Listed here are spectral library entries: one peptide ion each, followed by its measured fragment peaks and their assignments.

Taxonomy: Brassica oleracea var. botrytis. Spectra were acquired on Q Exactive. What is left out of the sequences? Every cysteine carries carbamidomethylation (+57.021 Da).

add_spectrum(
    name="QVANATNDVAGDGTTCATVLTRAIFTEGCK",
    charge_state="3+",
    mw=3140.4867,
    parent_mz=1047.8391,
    mz_array=np.array([228.133, 299.170, 317.728, 317.936, 340.900, 364.164, 377.510, 396.190, 413.211, 419.014, 467.224, 594.250, 741.324, 905.432, 908.081, 914.463, 993.487, 1004.510, 1036.486, 1041.833, 1050.995, 1079.516, 1115.038, 1115.262, 1115.299, 1132.583, 1164.572, 1203.615, 1213.090, 1222.075, 1279.099, 1279.606, 1329.627, 1330.125, 1365.661, 1422.179, 1457.697, 1463.694, 1843.848, 3167.147]),
    intensity_array=np.array([348, 98, 129, 115, 91, 249, 96, 114, 110, 108, 539, 135, 186, 286, 337, 172, 639, 169, 183, 489, 246, 568, 999, 148, 143, 133, 354, 163, 169, 280, 278, 546, 227, 624, 137, 324, 353, 129, 160, 140]),
    label=["b2", "b3", "", "", "", "y3", "", "b4-NH3", "b4", "", "b5-NH3", "y5", "y6", "", "", "y16 2+", "y18 2+", "", "", "prec-H2O 3+", "y19 2+", "y20 2+", "y21 2+", "", "", "", "y22 2+", "", "y23-H2O 2+", "y23 2+", "y24 2+", "y24 2+ 13C", "y25 2+", "y25 2+ 13C", "", "y27 2+", "y28 2+", "", "", ""]
)
Match confidence: 99%